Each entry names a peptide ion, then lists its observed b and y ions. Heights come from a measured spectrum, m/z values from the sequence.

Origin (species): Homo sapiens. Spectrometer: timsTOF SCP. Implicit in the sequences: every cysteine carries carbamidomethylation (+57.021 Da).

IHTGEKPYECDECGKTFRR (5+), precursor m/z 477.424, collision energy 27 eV
251.150 / 37 [b2]
290.172 / 51 [y4 2+]
352.198 / 37 [b3]
382.208 / 41 [b7 2+]
382.730 / 58 [y6 2+]
409.219 / 28 [b4]
462.745 / 100 [y7 2+]
478.288 / 39 [y3]
527.267 / 49 [y8 2+]
538.262 / 41 [b5]
579.336 / 7 [y4]
584.780 / 41 [y9 2+]
664.795 / 71 [y10 2+]
665.790 / 59 [b11 2+]
729.317 / 28 [y11 2+]
730.312 / 17 [b12 2+]
810.848 / 35 [y12 2+]
859.375 / 55 [y13 2+]

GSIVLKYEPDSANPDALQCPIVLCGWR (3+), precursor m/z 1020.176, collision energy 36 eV
258.145 / 31 [b3]
357.213 / 29 [b4]
361.198 / 39 [y2]
418.220 / 38 [y3]
470.297 / 55 [b5]
500.773 / 48 [y8 2+]
578.250 / 35 [y4]
580.789 / 54 [y9 2+]
595.309 / 13 [b11 2+]
598.392 / 45 [b6]
630.827 / 55 [b12 2+]
644.818 / 41 [y10 2+]
687.849 / 79 [b13 2+]
691.334 / 62 [y5]
701.360 / 33 [y11 2+]
736.375 / 29 [b14 2+]
736.879 / 100 [y12 2+]
761.456 / 26 [b7]
790.403 / 29 [y6]
793.888 / 27 [b15 2+]
794.392 / 52 [y13 2+]
829.407 / 51 [b16 2+]
842.919 / 51 [y14 2+]
885.949 / 22 [b17 2+]
890.498 / 38 [b8]
899.940 / 28 [y15 2+]
903.487 / 27 [y7]
949.978 / 39 [b18 2+]
978.975 / 21 [y17 2+]
1000.540 / 37 [y8]
1029.994 / 22 [b19 2+]
1085.014 / 27 [y19 2+]
1135.062 / 40 [b21 2+]
1149.536 / 26 [y20 2+]
1160.570 / 12 [y9]
1189.610 / 15 [b11]
1241.138 / 23 [b23 2+]
1260.647 / 18 [b12]
1288.629 / 11 [y10]

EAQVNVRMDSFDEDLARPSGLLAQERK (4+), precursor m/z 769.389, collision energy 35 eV
303.214 / 37 [y2]
316.180 / 77 [y5 2+]
329.146 / 18 [b3]
372.722 / 100 [y6 2+]
399.217 / 20 [b7 2+]
428.214 / 56 [b4]
429.264 / 45 [y7 2+]
432.257 / 33 [y3]
560.315 / 34 [y4]
565.767 / 68 [b10 2+]
631.352 / 49 [y5]
663.386 / 28 [y12 2+]
719.928 / 58 [y13 2+]
744.436 / 58 [y6]
777.442 / 28 [y14 2+]
841.963 / 54 [y15 2+]
857.520 / 24 [y7]
899.476 / 50 [y16 2+]
973.010 / 6 [y17 2+]
1001.574 / 7 [y9]
1043.494 / 31 [b9]
1074.040 / 35 [y19 2+]
1098.627 / 34 [y10]

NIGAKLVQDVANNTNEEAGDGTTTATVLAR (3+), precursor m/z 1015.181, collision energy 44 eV
285.156 / 40 [b3]
359.240 / 42 [y3]
470.267 / 88 [b9 2+]
484.288 / 60 [b5]
519.801 / 78 [b10 2+]
559.356 / 96 [y5]
597.372 / 100 [b6]
669.362 / 35 [b13 2+]
696.440 / 68 [b7]
776.908 / 57 [b15 2+]
824.499 / 68 [b8]
1038.594 / 12 [b10]
1105.585 / 42 [y11]
1109.631 / 13 [b11]
1162.606 / 49 [y12]

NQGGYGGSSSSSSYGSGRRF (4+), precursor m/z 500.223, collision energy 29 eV
243.109 / 34 [b2]
300.130 / 8 [b3]
311.675 / 43 [y5 2+]
322.187 / 27 [y2]
340.185 / 79 [y6 2+]
357.152 / 27 [b4]
421.717 / 34 [y7 2+]
465.233 / 68 [y8 2+]
508.749 / 68 [y9 2+]
520.215 / 27 [b5]
552.265 / 38 [y10 2+]
595.781 / 100 [y11 2+]
639.297 / 58 [y12 2+]
679.363 / 61 [y6]
682.813 / 57 [y13 2+]
711.324 / 38 [y14 2+]
739.835 / 42 [y15 2+]
821.366 / 15 [y16 2+]

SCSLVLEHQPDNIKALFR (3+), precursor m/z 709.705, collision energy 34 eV
248.070 / 35 [b2]
335.102 / 25 [b3]
448.186 / 83 [b4]
506.309 / 56 [y4]
537.309 / 58 [y9 2+]
547.254 / 55 [b5]
634.404 / 39 [y5]
669.867 / 100 [y11 2+]
734.389 / 41 [y12 2+]
790.931 / 41 [y13 2+]
840.465 / 56 [y14 2+]
940.523 / 44 [y16 2+]
1073.610 / 31 [y9]

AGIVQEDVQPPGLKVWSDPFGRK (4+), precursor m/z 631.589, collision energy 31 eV
242.150 / 32 [b3]
302.682 / 34 [y5 2+]
341.218 / 56 [b4]
360.195 / 56 [y6 2+]
360.235 / 23 [y3]
469.277 / 49 [b5]
507.304 / 72 [y4]
546.285 / 19 [y9 2+]
598.320 / 19 [b6]
604.357 / 100 [y5]
610.333 / 32 [y10 2+]
666.875 / 36 [y11 2+]
695.385 / 30 [y12 2+]
713.346 / 48 [b7]
719.383 / 22 [y6]
743.912 / 26 [y13 2+]
766.428 / 30 [b15 2+]
792.438 / 98 [y14 2+]
806.416 / 20 [y7]
812.415 / 39 [b8]
856.468 / 37 [y15 2+]
940.473 / 27 [b9]
992.495 / 33 [y8]
1028.036 / 22 [y18 2+]
1091.563 / 4 [y9]
1219.658 / 15 [y10]

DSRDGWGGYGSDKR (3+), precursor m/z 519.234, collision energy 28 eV
281.651 / 30 [y5 2+]
303.214 / 62 [y2]
359.151 / 27 [b6 2+]
359.167 / 32 [b3]
363.182 / 41 [y6 2+]
387.662 / 33 [b7 2+]
391.693 / 31 [y7 2+]
416.173 / 46 [b8 2+]
418.241 / 36 [y3]
420.204 / 13 [y8 2+]
474.194 / 20 [b4]
497.704 / 23 [b9 2+]
505.273 / 25 [y4]
513.244 / 27 [y9 2+]
531.216 / 18 [b5]
562.294 / 100 [y5]
599.268 / 13 [y11 2+]
627.245 / 16 [b12 2+]
691.292 / 29 [b13 2+]
717.295 / 18 [b6]
725.358 / 24 [y6]
774.317 / 11 [b7]
782.379 / 31 [y7]
831.338 / 21 [b8]
839.401 / 11 [y8]
1051.423 / 6 [b10]

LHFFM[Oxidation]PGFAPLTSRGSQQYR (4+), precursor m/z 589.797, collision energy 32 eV
251.150 / 18 [b2]
346.665 / 98 [b5 2+]
395.191 / 67 [b6 2+]
398.219 / 100 [b3]
423.702 / 65 [b7 2+]
491.247 / 60 [y8 2+]
541.771 / 54 [y9 2+]
545.287 / 39 [b4]
581.281 / 36 [b10 2+]
598.313 / 91 [y10 2+]
637.823 / 49 [b11 2+]
646.839 / 83 [y11 2+]
681.331 / 20 [y5]
682.357 / 63 [y12 2+]
692.323 / 88 [b5]
731.863 / 44 [b13 2+]
738.353 / 45 [y6]
755.892 / 50 [y13 2+]
784.402 / 48 [y14 2+]
832.929 / 10 [y15 2+]
846.397 / 53 [b7]
981.486 / 8 [y8]

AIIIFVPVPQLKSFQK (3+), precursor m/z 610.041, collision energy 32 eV
275.171 / 100 [y2]
298.213 / 56 [b3]
411.297 / 63 [b4]
488.285 / 59 [y8 2+]
586.345 / 74 [y10 2+]
635.880 / 96 [y11 2+]
975.562 / 55 [y8]